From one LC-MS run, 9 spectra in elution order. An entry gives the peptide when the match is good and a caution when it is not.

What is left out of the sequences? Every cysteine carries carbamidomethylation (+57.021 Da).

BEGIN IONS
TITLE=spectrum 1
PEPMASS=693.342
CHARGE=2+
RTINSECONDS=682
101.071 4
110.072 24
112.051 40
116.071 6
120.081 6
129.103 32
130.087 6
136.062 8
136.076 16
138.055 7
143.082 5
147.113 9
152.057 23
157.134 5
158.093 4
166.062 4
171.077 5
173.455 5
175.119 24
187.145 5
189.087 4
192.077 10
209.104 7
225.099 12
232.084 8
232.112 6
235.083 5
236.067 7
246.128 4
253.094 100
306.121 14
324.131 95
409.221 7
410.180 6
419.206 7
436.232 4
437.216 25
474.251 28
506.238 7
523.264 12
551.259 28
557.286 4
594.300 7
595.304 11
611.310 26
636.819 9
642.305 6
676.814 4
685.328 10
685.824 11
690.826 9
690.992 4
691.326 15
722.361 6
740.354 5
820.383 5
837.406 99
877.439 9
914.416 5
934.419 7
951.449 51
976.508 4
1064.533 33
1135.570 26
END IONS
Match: NSAHVTDITNASR
Conf.: good
Next best: -
Modifications: none; Matched intensity: 8%
Peak identities: Imm-H (110.072), y1-NH3 (158.093), y1 (175.119), b4 (410.180), y10++ (557.286), y8 (877.439), y9 (976.508)
Likely also present: DHALNPEHPAMR (2+, m/z 694.33): b2 (253.094), b3 (324.131), b4 (437.216), y4 (474.251), b5 (551.259), y5 (611.310), y6 (740.354), y7 (837.406), b8 (914.416), y8 (951.449), y9 (1064.533), y10 (1135.570)

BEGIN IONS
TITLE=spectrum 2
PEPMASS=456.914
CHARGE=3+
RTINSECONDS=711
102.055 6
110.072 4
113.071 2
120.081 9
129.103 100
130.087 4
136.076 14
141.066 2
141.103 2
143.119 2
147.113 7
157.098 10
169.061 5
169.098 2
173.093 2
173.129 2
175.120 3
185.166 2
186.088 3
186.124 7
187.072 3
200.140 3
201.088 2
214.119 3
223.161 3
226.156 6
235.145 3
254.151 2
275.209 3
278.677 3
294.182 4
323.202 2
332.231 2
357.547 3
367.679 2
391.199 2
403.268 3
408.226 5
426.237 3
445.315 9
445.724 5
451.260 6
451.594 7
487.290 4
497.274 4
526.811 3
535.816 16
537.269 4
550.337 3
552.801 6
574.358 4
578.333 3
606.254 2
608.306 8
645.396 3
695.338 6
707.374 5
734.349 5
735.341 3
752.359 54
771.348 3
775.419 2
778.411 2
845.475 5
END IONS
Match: AKIDNYNFAGKK
Conf.: good
Next best: -
Modifications: none; Matched intensity: 36%
Peak identities: Imm-F (120.081), y1-H2O (129.103), y1-NH3 (130.087), Imm-Y (136.076), y1 (147.113), b2 (200.140), y2 (275.209), y3 (332.231), y4 (403.268), y5 (550.337)
Likely also present: EGLPKAEAEGLKK (3+, m/z 457.26): b2 (187.072), y4 (445.315), y5 (574.358), y6 (645.396), y8 (845.475)

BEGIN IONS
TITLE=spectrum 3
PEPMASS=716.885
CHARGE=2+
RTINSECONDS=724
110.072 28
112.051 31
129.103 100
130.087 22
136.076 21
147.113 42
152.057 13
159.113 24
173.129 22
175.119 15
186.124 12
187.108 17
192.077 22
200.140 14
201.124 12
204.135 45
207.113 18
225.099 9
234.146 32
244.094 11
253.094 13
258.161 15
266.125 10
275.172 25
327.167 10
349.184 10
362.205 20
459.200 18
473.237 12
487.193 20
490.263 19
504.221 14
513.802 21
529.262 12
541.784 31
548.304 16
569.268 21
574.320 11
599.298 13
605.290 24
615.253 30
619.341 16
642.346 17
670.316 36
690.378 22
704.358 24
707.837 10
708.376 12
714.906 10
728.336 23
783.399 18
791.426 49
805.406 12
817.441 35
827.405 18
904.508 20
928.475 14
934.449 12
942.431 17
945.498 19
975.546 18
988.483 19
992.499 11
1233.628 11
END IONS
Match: KAEEAITAAGGTVSK
Conf.: firm
Next best: -
Modifications: none; Matched intensity: 30%
Peak identities: y1-H2O (129.103), y1-NH3 (130.087), y1 (147.113), b2 (200.140), y2 (234.146), b5 (529.262), y6 (548.304), y7 (619.341), b6 (642.346), y8 (690.378), precursor-NH3++ (708.376), y9 (791.426), y10 (904.508), y11 (975.546), y13 (1233.628)
Likely also present: AYDHQLVDQSAGK (2+, m/z 716.35): y2 (204.135), y3 (275.172), y4 (362.205), b4 (487.193), y5 (490.263), y6 (605.290), b5 (615.253), y7 (704.358), b6 (728.336), y8 (817.441), b7 (827.405), b8 (942.431), y9 (945.498)

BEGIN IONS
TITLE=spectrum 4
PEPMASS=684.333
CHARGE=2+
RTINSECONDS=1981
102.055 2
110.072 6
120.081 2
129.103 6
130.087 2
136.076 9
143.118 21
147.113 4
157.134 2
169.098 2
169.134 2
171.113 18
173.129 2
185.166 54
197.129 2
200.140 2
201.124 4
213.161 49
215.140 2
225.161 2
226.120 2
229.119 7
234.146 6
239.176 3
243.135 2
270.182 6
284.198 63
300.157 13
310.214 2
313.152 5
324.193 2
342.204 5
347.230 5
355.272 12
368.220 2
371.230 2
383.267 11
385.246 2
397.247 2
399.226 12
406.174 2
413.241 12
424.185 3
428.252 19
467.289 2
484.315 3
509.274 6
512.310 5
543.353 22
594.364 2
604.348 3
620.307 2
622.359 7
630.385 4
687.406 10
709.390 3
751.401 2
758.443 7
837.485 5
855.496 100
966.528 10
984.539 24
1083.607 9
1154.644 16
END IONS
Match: QGLNYETQWTK
Conf.: tentative
Next best: -
Peak identities: Imm-E (102.055), y1-H2O (129.103), y1-NH3 (130.087), Imm-Y (136.076), y1 (147.113), y10++ (620.307)

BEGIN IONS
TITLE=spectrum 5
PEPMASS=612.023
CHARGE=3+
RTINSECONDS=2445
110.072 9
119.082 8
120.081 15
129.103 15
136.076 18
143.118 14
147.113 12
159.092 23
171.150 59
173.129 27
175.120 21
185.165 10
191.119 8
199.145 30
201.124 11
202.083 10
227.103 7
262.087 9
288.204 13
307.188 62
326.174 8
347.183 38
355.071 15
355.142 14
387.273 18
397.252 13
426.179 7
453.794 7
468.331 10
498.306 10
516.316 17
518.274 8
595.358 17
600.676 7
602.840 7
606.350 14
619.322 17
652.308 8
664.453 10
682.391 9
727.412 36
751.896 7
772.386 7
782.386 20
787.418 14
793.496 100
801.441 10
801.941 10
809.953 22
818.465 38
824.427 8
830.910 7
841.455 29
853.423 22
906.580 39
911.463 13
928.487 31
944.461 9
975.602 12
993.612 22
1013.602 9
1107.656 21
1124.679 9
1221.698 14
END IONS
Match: VVIRPVEISNNPEVIR
Conf.: firm
Next best: -
Modifications: none; Matched intensity: 66%
Peak identities: a2 (171.150), internal IS-CO (173.129), y1 (175.120), b2 (199.145), internal IS (201.124), internal SN (202.083), internal PE (227.103), y2 (288.204), y5++ (307.188), internal PVE (326.174), y3 (387.273), b7++ (397.252), b8++ (453.794), b4 (468.331), y4-H2O (498.306), y4 (516.316), y5-H2O (595.358), b11-NH3++ (602.840), precursor-NH3+++ (606.350), b6 (664.453), y6 (727.412), b7 (793.496), y14-NH3++ (809.953), y14++ (818.465), y7-NH3 (824.427), y7 (841.455), b8 (906.580), y8-NH3 (911.463), y8 (928.487), b9-H2O (975.602), b9 (993.612), b10 (1107.656), b11 (1221.698)

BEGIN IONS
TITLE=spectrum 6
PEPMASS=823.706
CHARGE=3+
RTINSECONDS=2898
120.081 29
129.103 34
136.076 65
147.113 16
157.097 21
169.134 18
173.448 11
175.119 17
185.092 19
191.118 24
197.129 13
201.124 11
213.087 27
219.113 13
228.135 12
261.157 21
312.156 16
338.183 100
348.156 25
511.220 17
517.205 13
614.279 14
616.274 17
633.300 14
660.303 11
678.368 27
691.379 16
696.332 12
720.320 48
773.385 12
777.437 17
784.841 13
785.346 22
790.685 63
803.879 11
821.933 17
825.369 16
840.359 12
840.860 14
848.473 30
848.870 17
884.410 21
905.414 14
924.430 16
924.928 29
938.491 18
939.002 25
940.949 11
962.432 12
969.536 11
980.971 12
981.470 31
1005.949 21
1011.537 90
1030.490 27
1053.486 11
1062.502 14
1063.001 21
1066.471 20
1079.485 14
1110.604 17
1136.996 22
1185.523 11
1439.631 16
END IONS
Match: VPDFSNLQEPDSSDIEKDDYR
Conf.: firm
Next best: -
Modifications: none; Matched intensity: 54%
Peak identities: Imm-F (120.081), Imm-Y (136.076), a2 (169.134), y1 (175.119), internal PD-CO (185.092), b2 (197.129), internal PD (213.087), internal NL (228.135), b3 (312.156), y2 (338.183), y10++ (614.279), b6 (660.303), y5 (696.332), y12++ (720.320), b7 (773.385), y13++ (784.841), y13++ isotope (785.346), y20+++ (790.685), y6 (825.369), y14-NH3++ (840.359), y14-NH3++ isotope (840.860), y14++ (848.870), b8-NH3 (884.410), y15++ (905.414), y16++ (962.432), y17++ (1005.949), b9 (1030.490), y8 (1053.486), b19++ (1066.471), y18++ (1079.485), y19++ (1136.996), y20++ (1185.523), y12 (1439.631)
Likely also present: AFSNNVYAVSELTTK (2+, m/z 822.42): y1 (147.113), b2 (219.113), b6 (633.300), y6 (678.368), y7 (777.437), y8 (848.473), y9 (1011.537), y10 (1110.604)

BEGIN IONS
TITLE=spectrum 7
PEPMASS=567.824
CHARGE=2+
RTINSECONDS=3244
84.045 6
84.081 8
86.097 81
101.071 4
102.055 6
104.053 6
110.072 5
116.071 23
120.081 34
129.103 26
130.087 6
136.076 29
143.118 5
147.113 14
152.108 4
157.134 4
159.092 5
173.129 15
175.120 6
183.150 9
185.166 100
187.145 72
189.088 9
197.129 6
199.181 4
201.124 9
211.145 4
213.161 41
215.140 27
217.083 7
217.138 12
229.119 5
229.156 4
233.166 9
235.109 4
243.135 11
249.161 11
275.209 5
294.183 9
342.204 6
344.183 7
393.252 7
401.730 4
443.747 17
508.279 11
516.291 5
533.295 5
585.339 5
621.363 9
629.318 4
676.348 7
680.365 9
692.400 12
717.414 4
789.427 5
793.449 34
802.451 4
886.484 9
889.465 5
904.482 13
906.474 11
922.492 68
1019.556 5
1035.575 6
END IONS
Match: VLETAIDVFK
Conf.: firm
Next best: -
Modifications: none; Matched intensity: 61%
Peak identities: Imm-E-H2O (84.045), Imm-K-NH3 (84.081), Imm-L/I (86.097), Imm-E (102.055), Imm-F (120.081), y1-H2O (129.103), y1-NH3 (130.087), y1 (147.113), a2 (185.166), internal ID-CO (201.124), b2 (213.161), internal LE-CO (215.140), internal ID (229.119), internal LE (243.135), y2 (294.183), b3 (342.204), internal LET (344.183), y3 (393.252), y4 (508.279), y5 (621.363), y6 (692.400), y7 (793.449), y8-H2O (904.482), y8 (922.492), y9 (1035.575)

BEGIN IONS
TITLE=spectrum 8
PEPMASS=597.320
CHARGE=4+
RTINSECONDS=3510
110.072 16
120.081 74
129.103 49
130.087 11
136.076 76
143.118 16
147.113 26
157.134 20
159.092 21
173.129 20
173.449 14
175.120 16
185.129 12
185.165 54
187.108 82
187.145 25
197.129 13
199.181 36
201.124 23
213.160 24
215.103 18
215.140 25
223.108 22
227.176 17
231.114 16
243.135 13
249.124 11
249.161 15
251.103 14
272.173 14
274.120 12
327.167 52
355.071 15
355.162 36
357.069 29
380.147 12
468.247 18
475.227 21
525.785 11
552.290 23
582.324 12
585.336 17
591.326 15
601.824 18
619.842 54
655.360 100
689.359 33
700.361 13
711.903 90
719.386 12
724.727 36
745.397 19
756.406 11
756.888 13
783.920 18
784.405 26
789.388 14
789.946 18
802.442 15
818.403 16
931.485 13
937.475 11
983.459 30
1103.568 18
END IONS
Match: DVSRPQTLSSLVTAIDEAKNNK
Conf.: good
Next best: -
Modifications: none; Matched intensity: 26%
Peak identities: y1-H2O (129.103), y1-NH3 (130.087), y1 (147.113), a2 (187.108), b2 (215.103), internal PQT (327.167), y10++ (552.290), y11++ (601.824), b14-H2O++ (719.386), y20+++ (724.727), y14++ (745.397), a7 (756.406), b7 (784.405), y7 (818.403), y8 (931.485), y10 (1103.568)

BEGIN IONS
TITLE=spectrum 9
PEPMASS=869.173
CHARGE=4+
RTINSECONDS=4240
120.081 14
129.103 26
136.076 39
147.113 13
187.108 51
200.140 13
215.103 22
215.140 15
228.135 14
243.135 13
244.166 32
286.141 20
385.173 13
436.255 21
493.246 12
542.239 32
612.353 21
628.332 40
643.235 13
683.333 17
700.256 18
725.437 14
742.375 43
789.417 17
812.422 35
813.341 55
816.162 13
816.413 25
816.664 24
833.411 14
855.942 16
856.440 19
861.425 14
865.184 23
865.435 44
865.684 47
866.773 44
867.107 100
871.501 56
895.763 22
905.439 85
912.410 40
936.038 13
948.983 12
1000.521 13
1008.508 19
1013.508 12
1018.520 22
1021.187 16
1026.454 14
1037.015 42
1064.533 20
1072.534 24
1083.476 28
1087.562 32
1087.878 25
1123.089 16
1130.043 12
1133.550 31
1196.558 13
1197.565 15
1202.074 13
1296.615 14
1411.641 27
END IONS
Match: IGAFGLTEPNAGSDAGGTETTALDKGDYYLLNGGK
Conf.: tentative
Next best: -
Peak identities: Imm-F (120.081), y1-H2O (129.103), Imm-Y (136.076), y1 (147.113), y2-NH3 (187.108), b8 (789.417), y16-H2O++ (855.942), y16-NH3++ (856.440), y27+++ (895.763), b10 (1000.521), y19++ (1008.508), y20++ (1037.015), y21++ (1072.534), y22++ (1130.043), y24++ (1202.074)
Likely also present: HMDMQGIVNGIDYDIYNPATDPK (3+, m/z 869.73): y2 (244.166), y6 (628.332), b5 (643.235), b6 (700.256), y7 (742.375), b7 (813.341), y8 (905.439), b8 (912.410), y9 (1018.520), b9 (1026.454), b10 (1083.476), y10 (1133.550), b11 (1196.558), y11 (1296.615), y12 (1411.641)

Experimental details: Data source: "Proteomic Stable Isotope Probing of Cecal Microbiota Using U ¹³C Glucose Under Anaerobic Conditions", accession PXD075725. Conditions of this sample: organism: mouse cecal microbiota; treatment: 100% U-13C glucose labelling; medium: deoxygenated M9 medium with 0.3 g/L sodium thioglycolate; setting: anaerobic incubation. The peptides result from digestion with trypsin. How were the spectra acquired? On Orbitrap Fusion Lumos, using HCD.